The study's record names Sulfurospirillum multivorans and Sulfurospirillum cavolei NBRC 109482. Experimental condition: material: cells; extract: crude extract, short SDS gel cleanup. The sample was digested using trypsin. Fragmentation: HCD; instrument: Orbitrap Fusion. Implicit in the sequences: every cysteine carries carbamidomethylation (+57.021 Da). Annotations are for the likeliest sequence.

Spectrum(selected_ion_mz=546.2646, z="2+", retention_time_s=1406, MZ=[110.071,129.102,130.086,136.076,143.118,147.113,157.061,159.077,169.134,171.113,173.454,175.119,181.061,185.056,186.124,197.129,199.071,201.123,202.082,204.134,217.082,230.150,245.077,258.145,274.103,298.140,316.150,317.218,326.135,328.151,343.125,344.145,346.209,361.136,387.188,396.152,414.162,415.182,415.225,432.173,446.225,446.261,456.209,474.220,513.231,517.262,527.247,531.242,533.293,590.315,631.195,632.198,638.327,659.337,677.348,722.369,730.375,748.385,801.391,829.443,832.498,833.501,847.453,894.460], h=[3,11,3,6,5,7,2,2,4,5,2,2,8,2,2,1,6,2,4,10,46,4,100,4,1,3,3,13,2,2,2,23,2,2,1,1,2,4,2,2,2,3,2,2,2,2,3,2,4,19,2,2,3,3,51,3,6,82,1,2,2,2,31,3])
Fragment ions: 147.113 is y(1); 204.134 is y(2); 317.218 is y(3); 446.261 is y(4); 533.293 is y(5); 590.315 is y(6); 677.348 is y(7); 748.385 is y(8); 847.453 is y(9); 245.077 is b(2); 344.145 is b(3); 415.182 is b(4); 129.102 is y(1)-H2O; 130.086 is y(1)-NH3; 186.124 is y(2)-H2O; 258.145 is y(5)-H2O(2+); 659.337 is y(7)-H2O; 730.375 is y(8)-H2O; 829.443 is y(9)-H2O; 415.225 is y(9)-H2O(2+); 326.135 is b(3)-H2O; 217.082 is a(2); 316.150 is a(3); 387.188 is a(4); 143.118 is int VA-CO; 159.077 is int AS; 171.113 is int VA; 274.103 is int GSE; 361.136 is int SGSE
Peptide call: DEVASGSELGK [0.99]
Modified residues: none; Calculated monoisotopic mass: 1090.5142 Da; Precursor mass error: +0.4 ppm; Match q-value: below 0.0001; Source protein: Adenylate kinase (adk, A0AA86AKX4); Residues: 41-51; Observed mass: 1090.515 Da; Order taken from the database: D1-E2